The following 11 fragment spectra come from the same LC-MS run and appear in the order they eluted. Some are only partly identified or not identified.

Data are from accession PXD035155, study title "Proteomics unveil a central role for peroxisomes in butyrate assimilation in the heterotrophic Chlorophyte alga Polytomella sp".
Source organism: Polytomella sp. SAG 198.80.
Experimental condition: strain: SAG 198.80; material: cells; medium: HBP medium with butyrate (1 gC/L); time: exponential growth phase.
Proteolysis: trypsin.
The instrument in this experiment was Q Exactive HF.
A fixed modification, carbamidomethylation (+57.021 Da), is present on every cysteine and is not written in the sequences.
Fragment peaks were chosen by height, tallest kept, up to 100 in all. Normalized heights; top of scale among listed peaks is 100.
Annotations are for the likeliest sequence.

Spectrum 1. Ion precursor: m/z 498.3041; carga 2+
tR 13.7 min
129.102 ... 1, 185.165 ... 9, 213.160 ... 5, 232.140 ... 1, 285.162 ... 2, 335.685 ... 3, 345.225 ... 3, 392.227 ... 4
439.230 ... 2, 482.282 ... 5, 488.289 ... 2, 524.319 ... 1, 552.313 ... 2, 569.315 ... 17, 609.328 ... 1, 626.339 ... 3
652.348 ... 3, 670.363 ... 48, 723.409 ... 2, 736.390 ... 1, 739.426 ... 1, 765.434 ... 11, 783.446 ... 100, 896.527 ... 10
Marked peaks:
- y2, 232.14
- y3, 345.23
- y4, 482.28
- y5, 569.32
- y5^2, 285.16
- y6, 670.36
- y6^2, 335.69
- y7, 783.45
- y7^2, 392.23
- y8, 896.53
- b2, 213.16
- y6-18, 652.35
- y7-18, 765.43
- a2, 185.17
- int(LTSH), 439.23
What it could be: {"VILTSHLGR": "99%"}
Chemical formula: C44H78N14O12
Backbone bonds with an ion: 7 of 8
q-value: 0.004

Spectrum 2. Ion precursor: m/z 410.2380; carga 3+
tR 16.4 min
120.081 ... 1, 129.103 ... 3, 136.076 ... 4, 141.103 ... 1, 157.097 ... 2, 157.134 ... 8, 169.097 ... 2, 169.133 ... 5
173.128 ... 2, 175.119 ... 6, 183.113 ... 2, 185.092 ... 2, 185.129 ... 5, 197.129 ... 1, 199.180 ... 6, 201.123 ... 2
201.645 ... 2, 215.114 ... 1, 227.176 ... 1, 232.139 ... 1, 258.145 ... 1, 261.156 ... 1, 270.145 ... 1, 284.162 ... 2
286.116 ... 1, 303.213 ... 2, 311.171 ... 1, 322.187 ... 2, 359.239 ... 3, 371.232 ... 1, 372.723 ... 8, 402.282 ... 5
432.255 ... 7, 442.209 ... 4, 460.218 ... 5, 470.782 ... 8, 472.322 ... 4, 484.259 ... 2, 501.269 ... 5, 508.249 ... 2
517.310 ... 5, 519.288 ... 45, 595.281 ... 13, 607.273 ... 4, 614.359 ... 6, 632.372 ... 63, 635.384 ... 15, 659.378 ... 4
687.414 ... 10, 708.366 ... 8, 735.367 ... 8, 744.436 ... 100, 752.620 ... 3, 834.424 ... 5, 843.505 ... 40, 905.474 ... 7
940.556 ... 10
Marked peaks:
- y1, 175.12
- y2, 303.21
- y3, 402.28
- y3^2, 201.65
- y4, 517.31
- y6, 687.41
- y7, 744.44
- y7^2, 372.72
- y8, 843.51
- y9, 940.56
- y9^2, 470.78
- b2, 201.12
- b2-18, 183.11
- b3-18, 270.15
- a2, 173.13
- p^2, 614.36
- int(VG-28), 129.10
- int(VG), 157.10
- int(PV-28), 169.13
- int(SP), 185.09
- int(PV), 197.13
- int(SPV), 284.16
- int(PVGG), 311.17
What it could be: {"LSSPVGGLDVKR isolated at M+1": "99%"}
Chemical formula: C53H94N16O17
Backbone bonds with an ion: 9 of 11
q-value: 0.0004

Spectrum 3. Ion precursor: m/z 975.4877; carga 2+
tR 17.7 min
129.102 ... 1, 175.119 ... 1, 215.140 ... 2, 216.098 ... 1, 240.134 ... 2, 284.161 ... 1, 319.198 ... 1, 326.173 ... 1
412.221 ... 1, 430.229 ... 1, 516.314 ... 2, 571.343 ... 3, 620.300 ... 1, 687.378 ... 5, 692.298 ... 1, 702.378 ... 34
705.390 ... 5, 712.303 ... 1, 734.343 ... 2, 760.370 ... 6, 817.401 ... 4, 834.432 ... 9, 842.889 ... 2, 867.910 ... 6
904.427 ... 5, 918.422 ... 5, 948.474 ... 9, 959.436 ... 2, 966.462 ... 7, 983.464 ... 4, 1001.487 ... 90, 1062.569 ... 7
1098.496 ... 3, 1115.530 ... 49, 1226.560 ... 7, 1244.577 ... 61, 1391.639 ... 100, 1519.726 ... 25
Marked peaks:
- y1, 175.12
- y4, 516.31
- y6, 702.38
- y7, 817.40
- y8, 904.43
- y9, 1001.49
- y10, 1115.53
- y11, 1244.58
- y12, 1391.64
- y13, 1519.73
- y13^2, 760.37
- y15^2, 867.91
- b2, 215.14
- b4, 430.23
- b6, 705.39
- b7, 834.43
- b8, 948.47
- y9-18, 983.46
- y10-17, 1098.50
- y11-18, 1226.56
- b3-18, 284.16
- b4-18, 412.22
- b6-18, 687.38
- p-17^2, 966.46
- int(SQ), 216.10
What it could be: {"LTSQKFENPSDGEEVLR isolated at M+1": "99%"}
Chemical formula: C83H133N23O31
Backbone bonds with an ion: 11 of 16
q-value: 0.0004

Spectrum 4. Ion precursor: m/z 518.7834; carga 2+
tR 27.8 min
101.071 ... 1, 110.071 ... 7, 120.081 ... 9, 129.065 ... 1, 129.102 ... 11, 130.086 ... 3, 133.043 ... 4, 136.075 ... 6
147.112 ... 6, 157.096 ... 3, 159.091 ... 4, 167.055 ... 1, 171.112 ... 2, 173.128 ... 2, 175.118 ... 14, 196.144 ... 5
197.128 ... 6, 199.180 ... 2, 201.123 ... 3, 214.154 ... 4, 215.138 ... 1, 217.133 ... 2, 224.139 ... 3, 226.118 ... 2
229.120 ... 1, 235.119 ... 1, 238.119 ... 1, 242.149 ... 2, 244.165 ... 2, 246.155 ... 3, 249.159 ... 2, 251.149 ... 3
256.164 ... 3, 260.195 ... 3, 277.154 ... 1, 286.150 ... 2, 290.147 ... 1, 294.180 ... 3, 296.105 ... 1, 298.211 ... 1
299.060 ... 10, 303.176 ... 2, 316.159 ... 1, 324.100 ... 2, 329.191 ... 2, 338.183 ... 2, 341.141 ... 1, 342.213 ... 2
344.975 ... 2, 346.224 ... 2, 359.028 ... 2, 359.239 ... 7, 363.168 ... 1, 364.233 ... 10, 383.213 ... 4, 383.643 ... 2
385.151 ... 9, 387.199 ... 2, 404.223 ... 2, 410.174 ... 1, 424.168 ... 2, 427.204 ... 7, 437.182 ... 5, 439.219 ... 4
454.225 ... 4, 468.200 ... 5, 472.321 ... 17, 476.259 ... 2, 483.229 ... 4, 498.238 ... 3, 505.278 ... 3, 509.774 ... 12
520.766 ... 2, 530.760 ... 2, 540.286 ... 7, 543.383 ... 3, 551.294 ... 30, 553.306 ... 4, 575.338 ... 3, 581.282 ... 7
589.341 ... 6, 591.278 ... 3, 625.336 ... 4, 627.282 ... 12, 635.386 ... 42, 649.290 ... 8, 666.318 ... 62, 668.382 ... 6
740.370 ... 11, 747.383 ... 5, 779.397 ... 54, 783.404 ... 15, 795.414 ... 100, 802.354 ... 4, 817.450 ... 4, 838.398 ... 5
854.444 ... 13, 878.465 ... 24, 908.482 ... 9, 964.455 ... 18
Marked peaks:
- y1, 175.12
- y2, 303.18
- y3, 404.22
- y4, 551.29
- y5, 666.32
- y6, 779.40
- y7, 878.47
- b2, 157.10
- b3, 256.16
- y2-17, 286.15
- y3-17, 387.20
- y5-17, 649.29
- a2, 129.10
- immonium Q, 101.07
- immonium F, 120.08
What it could be: {"GVVLDFTQR isolated at M+2": "90%"}
Chemical formula: C46H75N13O14
Backbone bonds with an ion: 7 of 8
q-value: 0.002

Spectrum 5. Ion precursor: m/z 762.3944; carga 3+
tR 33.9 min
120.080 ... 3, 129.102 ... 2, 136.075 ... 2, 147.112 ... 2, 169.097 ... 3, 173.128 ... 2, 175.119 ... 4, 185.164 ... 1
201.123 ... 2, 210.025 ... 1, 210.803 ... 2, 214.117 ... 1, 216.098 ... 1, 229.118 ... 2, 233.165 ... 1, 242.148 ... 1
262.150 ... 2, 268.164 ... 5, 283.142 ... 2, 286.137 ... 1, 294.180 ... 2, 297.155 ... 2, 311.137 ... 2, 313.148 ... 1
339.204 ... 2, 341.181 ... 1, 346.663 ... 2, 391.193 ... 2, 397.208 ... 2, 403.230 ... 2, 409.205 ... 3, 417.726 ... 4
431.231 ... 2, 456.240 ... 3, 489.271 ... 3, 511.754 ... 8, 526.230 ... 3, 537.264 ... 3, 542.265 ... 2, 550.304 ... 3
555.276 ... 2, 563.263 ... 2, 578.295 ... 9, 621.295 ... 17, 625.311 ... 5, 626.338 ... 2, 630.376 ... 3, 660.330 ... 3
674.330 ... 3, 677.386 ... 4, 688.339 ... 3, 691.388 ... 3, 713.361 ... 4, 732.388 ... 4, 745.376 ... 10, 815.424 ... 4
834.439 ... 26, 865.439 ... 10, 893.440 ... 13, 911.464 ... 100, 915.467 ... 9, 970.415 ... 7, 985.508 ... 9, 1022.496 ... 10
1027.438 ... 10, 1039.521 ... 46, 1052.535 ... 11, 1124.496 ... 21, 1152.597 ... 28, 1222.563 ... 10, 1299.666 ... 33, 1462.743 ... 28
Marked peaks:
- y1, 175.12
- y4, 489.27
- y5, 626.34
- y6, 713.36
- y8, 911.46
- y8^2, 456.24
- y9, 1039.52
- y10, 1152.60
- y11, 1299.67
- y12, 1462.74
- y15^2, 865.44
- b5, 555.28
- b9, 985.51
- y8-18, 893.44
- y9-17, 1022.50
- y9-17^2, 511.75
- b4-18, 409.21
- b5-18, 537.26
- int(PA), 169.10
- int(LS-28), 173.13
- int(LS), 201.12
- int(SQ), 216.10
- int(IQ), 242.15
- int(PAV), 268.16
- int(YF-28), 283.14
- int(PTS), 286.14
- int(QPA), 297.16
- int(YF), 311.14
- int(SQP), 313.15
- int(IQP), 339.20
- int(PAVYF), 578.30
- immonium F, 120.08
- immonium Y, 136.08
What it could be: {"EPLSQPAVYFIQPTSHSINR isolated at M+1": "99%"}
Chemical formula: C103H158N28O31
Backbone bonds with an ion: 10 of 19
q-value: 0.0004

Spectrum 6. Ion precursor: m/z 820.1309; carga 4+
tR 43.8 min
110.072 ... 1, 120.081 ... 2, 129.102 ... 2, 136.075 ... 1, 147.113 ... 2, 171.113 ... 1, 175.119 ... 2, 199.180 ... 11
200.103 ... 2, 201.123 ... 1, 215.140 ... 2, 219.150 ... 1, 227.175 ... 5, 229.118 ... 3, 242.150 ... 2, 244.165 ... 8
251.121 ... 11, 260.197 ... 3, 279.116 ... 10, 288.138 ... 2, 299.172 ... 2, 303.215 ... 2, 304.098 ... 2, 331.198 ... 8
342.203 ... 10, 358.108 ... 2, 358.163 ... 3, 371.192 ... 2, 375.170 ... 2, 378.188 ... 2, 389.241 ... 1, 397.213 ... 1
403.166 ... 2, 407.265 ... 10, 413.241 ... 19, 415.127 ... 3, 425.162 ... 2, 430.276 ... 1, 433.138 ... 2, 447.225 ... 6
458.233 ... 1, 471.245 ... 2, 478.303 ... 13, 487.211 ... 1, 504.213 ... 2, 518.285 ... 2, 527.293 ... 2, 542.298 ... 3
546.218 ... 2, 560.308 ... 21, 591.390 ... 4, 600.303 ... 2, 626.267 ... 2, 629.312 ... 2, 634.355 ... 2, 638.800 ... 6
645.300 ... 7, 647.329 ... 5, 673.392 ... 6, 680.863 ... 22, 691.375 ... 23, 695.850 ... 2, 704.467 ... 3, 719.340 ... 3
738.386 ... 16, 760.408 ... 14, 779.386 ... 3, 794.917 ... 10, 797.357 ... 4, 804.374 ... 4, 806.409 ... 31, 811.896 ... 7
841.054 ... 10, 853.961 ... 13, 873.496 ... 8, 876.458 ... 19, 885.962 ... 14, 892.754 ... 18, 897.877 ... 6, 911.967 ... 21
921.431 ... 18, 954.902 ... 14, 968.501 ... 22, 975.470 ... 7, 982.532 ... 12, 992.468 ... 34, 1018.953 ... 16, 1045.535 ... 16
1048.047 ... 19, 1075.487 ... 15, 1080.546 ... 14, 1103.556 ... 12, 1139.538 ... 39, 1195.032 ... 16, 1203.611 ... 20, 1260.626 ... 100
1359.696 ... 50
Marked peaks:
- y1, 147.11
- y2, 244.17
- y3, 331.20
- y6, 634.36
- y7, 691.38
- y8, 806.41
- y9, 921.43
- y10, 992.47
- y11, 1139.54
- y12^2, 638.80
- y17^2, 954.90
- y19^2, 1075.49
- y24^3, 892.75
- b2, 227.18
- b4, 471.25
- y1-18, 129.10
- y4-17, 413.24
- y5-17, 560.31
- y21-18^2, 1195.03
- a2, 199.18
- int(MGV), 288.14
- int(DMG), 304.10
- int(LED), 358.16
- int(LQE), 371.19
- int(DMGV), 403.17
- int(EDMG), 433.14
- immonium H, 110.07
- immonium F, 120.08
What it could be: {"ILEDMGVLQELKDNNECHFADN[+0.9840]GGFVSPK": "98%"}
Chemical formula: C141H217N37O49S2
Backbone bonds with an ion: 15 of 28
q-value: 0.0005

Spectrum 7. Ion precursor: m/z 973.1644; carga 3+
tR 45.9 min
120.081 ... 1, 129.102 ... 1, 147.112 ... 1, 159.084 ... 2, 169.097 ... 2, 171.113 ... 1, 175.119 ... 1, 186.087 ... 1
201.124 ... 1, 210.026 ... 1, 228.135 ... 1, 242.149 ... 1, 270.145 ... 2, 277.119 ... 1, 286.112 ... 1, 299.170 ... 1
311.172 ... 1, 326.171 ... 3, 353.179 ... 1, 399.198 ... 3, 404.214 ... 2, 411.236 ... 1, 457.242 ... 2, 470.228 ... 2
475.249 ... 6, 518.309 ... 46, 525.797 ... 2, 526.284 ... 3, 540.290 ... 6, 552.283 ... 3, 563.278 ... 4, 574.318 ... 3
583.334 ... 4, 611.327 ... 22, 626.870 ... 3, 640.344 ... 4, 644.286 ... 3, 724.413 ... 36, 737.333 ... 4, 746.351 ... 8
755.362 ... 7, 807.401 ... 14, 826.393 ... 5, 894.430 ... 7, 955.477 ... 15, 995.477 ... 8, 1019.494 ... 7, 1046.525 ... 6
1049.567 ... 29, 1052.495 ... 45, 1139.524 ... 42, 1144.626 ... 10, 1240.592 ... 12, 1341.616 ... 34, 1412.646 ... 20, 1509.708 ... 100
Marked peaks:
- y1, 175.12
- y4, 518.31
- y7, 807.40
- y8, 894.43
- y9, 995.48
- y10, 1052.50
- y11, 1139.52
- y12, 1240.59
- y13, 1341.62
- y14, 1412.65
- y15, 1509.71
- y15^2, 755.36
- b5, 540.29
- b6, 611.33
- b7, 724.41
- b8^2, 411.24
- b10, 1049.57
- y15-18^2, 746.35
- b22-18^2, 1046.53
- a6, 583.33
- int(PA), 169.10
- int(LS), 201.12
- int(TPA), 270.15
- int(PID), 326.17
- int(PIDLS), 526.28
- immonium F, 120.08
What it could be: {"LAAFHALPIDLSGTPATTSGTSSSDPVFR isolated at M+1": "99%"}
Chemical formula: C129H202N34O43
Backbone bonds with an ion: 16 of 28
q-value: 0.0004

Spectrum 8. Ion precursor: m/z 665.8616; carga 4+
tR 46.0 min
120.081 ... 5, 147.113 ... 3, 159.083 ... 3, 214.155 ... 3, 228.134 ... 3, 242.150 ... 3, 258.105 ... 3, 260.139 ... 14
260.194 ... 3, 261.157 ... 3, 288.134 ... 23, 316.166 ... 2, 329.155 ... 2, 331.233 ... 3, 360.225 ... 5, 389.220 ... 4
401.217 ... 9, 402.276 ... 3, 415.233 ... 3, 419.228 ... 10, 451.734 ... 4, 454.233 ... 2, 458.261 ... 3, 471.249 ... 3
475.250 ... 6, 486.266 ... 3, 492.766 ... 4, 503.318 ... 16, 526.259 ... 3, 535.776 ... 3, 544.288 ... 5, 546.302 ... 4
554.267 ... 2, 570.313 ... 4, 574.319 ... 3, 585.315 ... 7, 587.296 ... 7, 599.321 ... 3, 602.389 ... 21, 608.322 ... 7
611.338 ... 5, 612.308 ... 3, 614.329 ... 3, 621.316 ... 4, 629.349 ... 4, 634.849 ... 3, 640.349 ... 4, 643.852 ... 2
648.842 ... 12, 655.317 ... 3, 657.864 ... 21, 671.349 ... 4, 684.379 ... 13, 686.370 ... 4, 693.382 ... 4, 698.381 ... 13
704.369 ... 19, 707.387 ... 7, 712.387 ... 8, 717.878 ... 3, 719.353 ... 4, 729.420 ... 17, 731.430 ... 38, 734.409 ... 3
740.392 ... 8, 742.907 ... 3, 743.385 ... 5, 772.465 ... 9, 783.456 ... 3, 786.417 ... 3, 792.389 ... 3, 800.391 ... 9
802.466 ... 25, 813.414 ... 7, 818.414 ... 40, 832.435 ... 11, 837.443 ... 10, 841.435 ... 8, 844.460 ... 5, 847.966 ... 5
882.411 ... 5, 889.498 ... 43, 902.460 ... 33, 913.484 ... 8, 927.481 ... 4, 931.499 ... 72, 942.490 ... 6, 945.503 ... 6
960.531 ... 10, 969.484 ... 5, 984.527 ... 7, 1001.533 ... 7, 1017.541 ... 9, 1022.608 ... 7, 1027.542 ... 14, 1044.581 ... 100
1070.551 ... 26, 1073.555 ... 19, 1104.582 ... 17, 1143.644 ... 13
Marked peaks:
- y1, 147.11
- y2, 260.19
- y3, 331.23
- y4, 402.28
- y5, 503.32
- y6, 602.39
- y7, 731.43
- y8, 802.47
- y9, 889.50
- y10, 960.53
- y11, 1017.54
- y12, 1104.58
- y26^3, 844.46
- b2, 242.15
- b3, 389.22
- b9^2, 544.29
- b11^2, 629.35
- b12^2, 657.86
- b13^2, 707.39
- b14^2, 742.91
- b5-18, 599.32
- b8-17^2, 471.25
- b9-17, 1070.55
- b9-17^2, 535.78
- b10-17^2, 585.32
- b12-18^2, 648.84
- b13-18^2, 698.38
- b14-17^2, 734.41
- b17-18^2, 841.44
- a2, 214.16
- int(VAG), 228.13
- immonium F, 120.08
What it could be: {"QLFLDNKVEVAGVAASGASAEVTAALK isolated at M+1": "99%"}
Chemical formula: C117H195N31O39
Backbone bonds with an ion: 20 of 26
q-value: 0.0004

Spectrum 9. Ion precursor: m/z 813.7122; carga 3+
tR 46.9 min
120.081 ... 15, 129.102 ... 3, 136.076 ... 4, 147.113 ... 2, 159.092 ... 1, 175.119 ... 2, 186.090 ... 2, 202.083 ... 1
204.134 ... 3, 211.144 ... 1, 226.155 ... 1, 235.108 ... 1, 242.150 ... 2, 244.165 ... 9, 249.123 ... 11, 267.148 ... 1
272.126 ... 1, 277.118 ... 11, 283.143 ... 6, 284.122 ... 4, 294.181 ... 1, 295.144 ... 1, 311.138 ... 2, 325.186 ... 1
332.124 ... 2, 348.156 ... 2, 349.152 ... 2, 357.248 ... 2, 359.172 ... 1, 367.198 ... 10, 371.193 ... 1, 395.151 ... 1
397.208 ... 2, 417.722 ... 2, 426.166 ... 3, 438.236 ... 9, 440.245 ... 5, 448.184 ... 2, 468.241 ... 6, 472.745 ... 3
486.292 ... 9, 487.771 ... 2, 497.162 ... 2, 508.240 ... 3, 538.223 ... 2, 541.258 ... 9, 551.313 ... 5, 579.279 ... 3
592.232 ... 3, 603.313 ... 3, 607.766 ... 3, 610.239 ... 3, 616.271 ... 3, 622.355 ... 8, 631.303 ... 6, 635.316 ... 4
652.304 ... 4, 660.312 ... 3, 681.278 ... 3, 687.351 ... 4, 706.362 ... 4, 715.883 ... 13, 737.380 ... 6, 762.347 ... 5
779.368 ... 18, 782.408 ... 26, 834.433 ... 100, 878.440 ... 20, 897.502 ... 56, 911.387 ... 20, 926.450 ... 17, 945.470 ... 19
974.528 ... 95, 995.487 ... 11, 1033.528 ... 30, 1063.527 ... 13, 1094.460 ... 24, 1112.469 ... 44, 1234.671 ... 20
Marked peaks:
- y1, 147.11
- y2, 204.13
- y3, 367.20
- y4, 438.24
- y5, 551.31
- y6, 622.36
- y7, 737.38
- y8, 834.43
- y8^2, 417.72
- y10, 1033.53
- b7, 779.37
- b10, 1112.47
- y1-18, 129.10
- y9-17, 945.47
- y9-18^2, 472.75
- b3-18, 267.15
- b7-17, 762.35
- b10-18, 1094.46
- int(AY), 235.11
- int(PDA), 284.12
- int(FF), 295.14
- int(DALA), 371.19
- int(PDAL), 397.21
- int(PDALA), 468.24
- immonium F, 120.08
- immonium Y, 136.08
What it could be: {"VANHDELMSN[+0.9840]FFAQPDALAYGK": "50%", "VAN[+0.9840]HDELMSNFFAQPDALAYGK": "40%"}
Too few site-determining ions to place the modification firmly.

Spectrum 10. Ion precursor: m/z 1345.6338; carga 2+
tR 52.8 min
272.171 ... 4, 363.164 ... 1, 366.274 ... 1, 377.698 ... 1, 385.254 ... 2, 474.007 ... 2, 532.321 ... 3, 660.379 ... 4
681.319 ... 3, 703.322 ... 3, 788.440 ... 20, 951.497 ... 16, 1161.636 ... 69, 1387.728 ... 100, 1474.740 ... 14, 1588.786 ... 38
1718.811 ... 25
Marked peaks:
- y2, 272.17
- y3, 385.25
- y4, 532.32
- y5, 660.38
- y7, 788.44
- y8, 951.50
- y10, 1161.64
- y12, 1387.73
- y14, 1588.79
- int(TNF), 363.16
What it could be: {"AYN[+0.9840]GFGTNFENSPEPLYGAQFLPR": "40%", "AYNGFGTNFENSPEPLYGAQFLPR isolated at M+1": "30%", "AYNGFGTNFEN[+0.9840]SPEPLYGAQFLPR": "10%", "AYNGFGTN[+0.9840]FENSPEPLYGAQFLPR": "5%"}
Either deamidation, or the instrument picked a heavier isotope.

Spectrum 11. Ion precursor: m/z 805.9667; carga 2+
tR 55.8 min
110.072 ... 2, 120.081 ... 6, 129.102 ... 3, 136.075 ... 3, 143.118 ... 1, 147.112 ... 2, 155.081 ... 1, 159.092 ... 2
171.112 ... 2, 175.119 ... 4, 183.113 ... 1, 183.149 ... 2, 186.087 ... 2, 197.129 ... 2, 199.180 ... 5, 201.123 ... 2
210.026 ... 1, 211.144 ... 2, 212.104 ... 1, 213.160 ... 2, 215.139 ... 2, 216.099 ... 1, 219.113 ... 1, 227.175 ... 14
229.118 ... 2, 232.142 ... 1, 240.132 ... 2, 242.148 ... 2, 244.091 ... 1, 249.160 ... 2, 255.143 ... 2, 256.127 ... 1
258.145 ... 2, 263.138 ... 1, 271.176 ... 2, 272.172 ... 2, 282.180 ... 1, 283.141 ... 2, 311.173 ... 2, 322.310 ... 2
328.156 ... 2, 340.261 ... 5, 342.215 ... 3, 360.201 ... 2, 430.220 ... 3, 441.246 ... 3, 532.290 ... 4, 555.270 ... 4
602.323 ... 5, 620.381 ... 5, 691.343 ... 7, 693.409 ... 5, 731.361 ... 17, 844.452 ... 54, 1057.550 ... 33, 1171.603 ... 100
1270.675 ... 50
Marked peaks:
- y1, 175.12
- y2, 232.14
- y3, 360.20
- y5, 602.32
- y6, 731.36
- y7, 844.45
- y9, 1057.55
- y10, 1171.60
- y11, 1270.68
- b2, 227.18
- b3, 340.26
- a2, 199.18
- int(QG), 186.09
- int(LV), 213.16
- int(IQ), 242.15
- int(LVNN), 441.25
What it could be: {"ILLVNNVLEEIQGR isolated at M+1": "99%"}
Chemical formula: C71H124N20O22
Backbone bonds with an ion: 10 of 13
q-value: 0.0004